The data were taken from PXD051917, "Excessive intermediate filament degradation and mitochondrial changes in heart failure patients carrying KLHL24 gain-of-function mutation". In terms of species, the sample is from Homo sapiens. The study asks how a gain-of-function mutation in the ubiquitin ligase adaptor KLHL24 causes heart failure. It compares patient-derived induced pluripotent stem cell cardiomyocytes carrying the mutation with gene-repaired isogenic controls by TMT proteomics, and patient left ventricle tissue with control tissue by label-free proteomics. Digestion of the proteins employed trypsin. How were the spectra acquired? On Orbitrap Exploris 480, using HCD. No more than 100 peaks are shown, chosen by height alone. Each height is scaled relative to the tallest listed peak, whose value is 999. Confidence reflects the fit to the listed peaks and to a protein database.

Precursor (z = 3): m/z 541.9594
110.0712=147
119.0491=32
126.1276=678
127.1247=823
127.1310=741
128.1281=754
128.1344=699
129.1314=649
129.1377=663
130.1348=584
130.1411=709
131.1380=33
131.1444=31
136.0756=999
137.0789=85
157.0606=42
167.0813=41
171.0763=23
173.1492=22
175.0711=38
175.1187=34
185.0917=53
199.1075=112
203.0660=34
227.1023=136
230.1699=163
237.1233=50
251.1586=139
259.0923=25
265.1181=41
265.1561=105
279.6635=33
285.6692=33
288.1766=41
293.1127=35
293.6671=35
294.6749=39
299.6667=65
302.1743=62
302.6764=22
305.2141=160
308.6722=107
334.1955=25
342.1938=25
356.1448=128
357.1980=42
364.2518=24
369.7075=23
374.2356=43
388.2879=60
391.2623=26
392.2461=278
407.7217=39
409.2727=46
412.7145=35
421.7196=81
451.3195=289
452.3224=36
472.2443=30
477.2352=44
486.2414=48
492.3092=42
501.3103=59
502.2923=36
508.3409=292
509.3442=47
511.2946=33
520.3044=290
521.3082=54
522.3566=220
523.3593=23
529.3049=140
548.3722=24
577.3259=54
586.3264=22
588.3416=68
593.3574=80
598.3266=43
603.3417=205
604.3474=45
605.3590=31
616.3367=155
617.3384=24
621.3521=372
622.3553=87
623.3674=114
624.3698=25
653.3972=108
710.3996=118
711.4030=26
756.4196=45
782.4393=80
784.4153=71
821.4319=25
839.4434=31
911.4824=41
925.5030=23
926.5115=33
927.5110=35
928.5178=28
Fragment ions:
H immonium	110.07
tag reporter	126.13
tag reporter	127.12
tag reporter	127.13
tag reporter	128.13
tag reporter	128.13
tag reporter	129.13
tag reporter	129.14
tag reporter	130.13
tag reporter	130.14
tag reporter	131.14
tag reporter	131.14
b2 2+	265.16
b3-H2O 2+	299.67
tag ion	305.21
b3 2+	308.67
internal PEE	356.14
b4 2+	357.20
a1	364.25
b1	392.25
b5-H2O 2+	412.71
b5 2+	421.72
y1	451.32
y1 iso1	452.32
b6-H2O 2+	477.24
b6 2+	486.24
a2	501.31
b2-H2O	511.29
y2	522.36
y2 iso1	523.36
b2	529.30
a3	588.34
b3-H2O	598.33
b3	616.34
b3 iso1	617.34
y3	653.40
y4	782.44
y5	911.48
Best candidate: (tmtpro)-SHSPEEMAK(tmtpro) (prob. 99%)
Theoretical neutral mass: 1622.8583 Da
Precursor mass error: -1.2 ppm
Share of listed intensity explained: 64%
Precursor neutral mass: 1622.856 Da
Residues the ladder does not order: none